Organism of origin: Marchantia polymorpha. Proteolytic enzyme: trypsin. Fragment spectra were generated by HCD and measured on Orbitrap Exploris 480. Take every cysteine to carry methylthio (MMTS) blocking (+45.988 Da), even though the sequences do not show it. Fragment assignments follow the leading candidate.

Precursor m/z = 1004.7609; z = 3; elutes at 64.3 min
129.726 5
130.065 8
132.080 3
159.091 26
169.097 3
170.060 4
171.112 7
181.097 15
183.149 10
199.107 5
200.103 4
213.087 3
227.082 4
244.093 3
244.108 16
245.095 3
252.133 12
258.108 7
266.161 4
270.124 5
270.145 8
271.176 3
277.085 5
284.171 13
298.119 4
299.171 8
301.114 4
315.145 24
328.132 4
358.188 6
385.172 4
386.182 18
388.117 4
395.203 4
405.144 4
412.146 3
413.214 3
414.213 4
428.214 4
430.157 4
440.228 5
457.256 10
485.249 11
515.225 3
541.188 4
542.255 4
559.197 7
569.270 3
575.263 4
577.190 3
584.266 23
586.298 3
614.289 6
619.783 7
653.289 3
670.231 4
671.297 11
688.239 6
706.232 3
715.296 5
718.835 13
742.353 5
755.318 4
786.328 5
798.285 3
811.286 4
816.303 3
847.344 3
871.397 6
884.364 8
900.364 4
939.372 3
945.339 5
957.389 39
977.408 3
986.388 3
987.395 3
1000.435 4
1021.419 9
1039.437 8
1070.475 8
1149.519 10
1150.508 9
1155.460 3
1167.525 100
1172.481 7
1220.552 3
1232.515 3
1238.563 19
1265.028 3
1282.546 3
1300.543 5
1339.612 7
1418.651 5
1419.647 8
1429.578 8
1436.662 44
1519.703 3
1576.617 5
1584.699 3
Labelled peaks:
1167.525,y10
1436.662,y13
957.389,y8
159.091,W immonium
315.145,b3
584.266,y10++
1238.563,y11
386.182,b4
244.108,b2
181.097,int(PT-H2O)
284.171,y2
718.835,y13++
252.133,int(PTA-H2O)
485.249,b5
671.297,y5
1149.519,y10-H2O
457.256,a5
1150.508,y10-NH3
299.171,int(GAAV)
1039.437,b10-H2O
1419.647,y13-NH3
1070.475,y9
1429.578,b13
270.145,int(PTA)
1339.612,y12
171.112,int(AV)
258.108,int(EQ)
1172.481,b11
619.783,y11++
614.289,b6
358.188,a4
871.397,b8
199.107,int(PT)
786.328,y6
1576.617,b14
1300.543,b12
277.085,int(EM[Oxidation])
1418.651,y13-H2O
742.353,b7
266.161,y2-H2O
542.255,y4
395.203,y3-H2O
900.364,y7
1000.435,b9
405.144,int(QEM[Oxidation])
200.103,int(GAA)
575.263,y10-H2O++
430.157,int(EGDQ)
428.214,int(AVEQ)
301.114,int(GDQ)
1220.552,y11-H2O
653.289,y5-H2O
245.095,int(M[Oxidation]P)
586.298,a6
1519.703,y14-CH4SO
413.214,y3
169.097,int(AP)
1155.460,b11-NH3
939.372,y8-H2O
244.093,int(DQ)
Putative peptide: WGAAVEQEEGDQEM[Oxidation]PTAPIGNDEEEHK, probability 0.99
Modified residues: oxidation on M14; Elemental formula: C125H186N34O51S; Error: -3.9 ppm; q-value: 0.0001; Protein: Uncharacterized protein (AXG93_4831s1400, A0A176W8N4); Taxon: Marchantia polymorpha